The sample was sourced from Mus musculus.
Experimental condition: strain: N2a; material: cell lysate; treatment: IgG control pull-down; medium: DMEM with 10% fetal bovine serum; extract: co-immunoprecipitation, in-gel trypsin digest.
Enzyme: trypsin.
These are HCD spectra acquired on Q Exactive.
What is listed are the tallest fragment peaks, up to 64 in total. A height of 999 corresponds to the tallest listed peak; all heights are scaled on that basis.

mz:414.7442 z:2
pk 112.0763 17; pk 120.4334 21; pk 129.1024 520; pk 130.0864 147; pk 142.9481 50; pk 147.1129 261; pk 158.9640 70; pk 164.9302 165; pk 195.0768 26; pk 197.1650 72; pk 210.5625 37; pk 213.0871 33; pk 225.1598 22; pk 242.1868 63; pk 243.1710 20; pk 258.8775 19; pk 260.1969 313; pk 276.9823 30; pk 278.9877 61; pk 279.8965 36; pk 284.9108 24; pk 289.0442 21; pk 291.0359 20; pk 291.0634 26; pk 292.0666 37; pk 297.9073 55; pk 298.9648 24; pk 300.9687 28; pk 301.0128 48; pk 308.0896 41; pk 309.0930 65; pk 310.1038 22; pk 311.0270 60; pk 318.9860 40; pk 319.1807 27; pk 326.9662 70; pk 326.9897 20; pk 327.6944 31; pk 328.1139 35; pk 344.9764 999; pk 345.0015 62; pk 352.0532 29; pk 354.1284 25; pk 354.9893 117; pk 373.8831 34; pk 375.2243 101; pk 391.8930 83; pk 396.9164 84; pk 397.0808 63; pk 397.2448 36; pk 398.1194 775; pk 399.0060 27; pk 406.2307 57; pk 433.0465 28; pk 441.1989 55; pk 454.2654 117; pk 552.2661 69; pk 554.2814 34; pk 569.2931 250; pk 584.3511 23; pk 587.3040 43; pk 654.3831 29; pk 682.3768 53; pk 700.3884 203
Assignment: KLDPDLK - 95%
PTMs: none; Calculated monoisotopic mass: 827.4753 Da; Mass error: -1.7 ppm; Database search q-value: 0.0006; Protein: LINE-1 retrotransposable element ORF1 protein (C6EQK4); Taxon: Mus musculus
Annotated peaks:
y1-H2O: 129.1024
y1-NH3: 130.0864
y1: 147.1129
b2-NH3: 225.1598
b2: 242.1868
y2-NH3: 243.1710
y2: 260.1969
int(DPD): 328.1139
y3: 375.2243
precursor-NH3++: 406.2307
int(LDPD): 441.1989
b4: 454.2654
b5-NH3: 552.2661
b5: 569.2931
y5: 587.3040
a6: 654.3831
b6: 682.3768
y6: 700.3884